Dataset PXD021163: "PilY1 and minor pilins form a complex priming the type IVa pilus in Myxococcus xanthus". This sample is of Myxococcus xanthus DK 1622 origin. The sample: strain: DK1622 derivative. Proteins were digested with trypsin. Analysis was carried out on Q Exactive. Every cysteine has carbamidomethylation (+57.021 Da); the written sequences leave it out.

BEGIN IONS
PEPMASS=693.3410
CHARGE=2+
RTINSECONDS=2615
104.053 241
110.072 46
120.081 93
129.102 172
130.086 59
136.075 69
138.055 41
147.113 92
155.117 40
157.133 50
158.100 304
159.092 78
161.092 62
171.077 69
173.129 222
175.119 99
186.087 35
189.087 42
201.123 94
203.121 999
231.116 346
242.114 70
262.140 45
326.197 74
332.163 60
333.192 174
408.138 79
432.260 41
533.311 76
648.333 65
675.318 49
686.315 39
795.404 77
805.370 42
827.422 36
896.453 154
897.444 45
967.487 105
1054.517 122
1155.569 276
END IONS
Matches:
- MVTSATFDTVWK, firm, 99%
Modifications: none
Precursor mass error: -1.6 ppm
Bond coverage: 10 of 11
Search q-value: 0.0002
Organism: Myxococcus xanthus
Observed mass: 1384.667 Da
Identified fragments: 104.053 -> immonium M, 120.081 -> immonium F, 129.102 -> y1-H2O, 130.086 -> y1-NH3, 147.113 -> y1, 159.092 -> immonium W, 161.092 -> internal TS-CO, 171.077 -> internal TS-H2O, 173.129 -> internal VT-CO, 189.087 -> internal TS, 201.123 -> internal VT, 203.121 -> a2, 231.116 -> b2, 332.163 -> b3, 333.192 -> y2, 432.260 -> y3, 533.311 -> y4, 648.333 -> y5, 795.404 -> y6, 896.453 -> y7, 967.487 -> y8, 1054.517 -> y9, 1155.569 -> y10